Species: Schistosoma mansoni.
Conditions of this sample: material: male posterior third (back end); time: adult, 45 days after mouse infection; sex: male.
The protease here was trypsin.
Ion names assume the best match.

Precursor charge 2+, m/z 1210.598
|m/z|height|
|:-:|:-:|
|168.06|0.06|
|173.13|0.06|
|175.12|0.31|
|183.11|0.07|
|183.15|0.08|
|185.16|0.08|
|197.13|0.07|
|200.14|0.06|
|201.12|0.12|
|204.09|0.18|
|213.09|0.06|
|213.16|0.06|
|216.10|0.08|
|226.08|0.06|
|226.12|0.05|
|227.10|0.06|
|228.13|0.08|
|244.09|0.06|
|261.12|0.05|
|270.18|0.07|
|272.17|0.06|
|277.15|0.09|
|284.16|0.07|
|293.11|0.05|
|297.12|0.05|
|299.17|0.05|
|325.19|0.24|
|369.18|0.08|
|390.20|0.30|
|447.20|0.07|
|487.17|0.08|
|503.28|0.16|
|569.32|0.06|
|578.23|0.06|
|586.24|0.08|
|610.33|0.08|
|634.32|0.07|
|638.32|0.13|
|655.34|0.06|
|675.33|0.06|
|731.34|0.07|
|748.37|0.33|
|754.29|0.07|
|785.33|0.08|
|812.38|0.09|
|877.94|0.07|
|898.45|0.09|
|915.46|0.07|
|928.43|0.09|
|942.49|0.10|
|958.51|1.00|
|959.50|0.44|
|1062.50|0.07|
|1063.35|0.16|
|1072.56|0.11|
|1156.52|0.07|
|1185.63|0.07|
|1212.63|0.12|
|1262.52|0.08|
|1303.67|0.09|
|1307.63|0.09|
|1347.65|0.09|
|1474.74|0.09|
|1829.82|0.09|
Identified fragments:
ion	m/z
y8	958.51
y6	748.37
y3	390.20
int PIN	325.19
y4	503.28
b7-NH3	638.32
a2	185.16
int VGA	228.13
y6-NH3	731.34
b3	270.18
y5	634.32
b7	655.34
int PINML	569.32
b2	213.16
Candidate: LVGAENAYTAQC[Carbamidomethyl]ALPINMLNEK
Posterior probability: 0.90
Chemical formula: C104H170N28O34S2
Matched intensity: 37%
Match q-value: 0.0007
Protein match: Innexin (inx, G4V7R3)
Protein positions: 308-329
Species: Schistosoma mansoni
Neutral mass: 2419.181 Da
Residues the ladder does not order: L1-V2, A4-A7, Y8-L14, P15-I16, N20-K22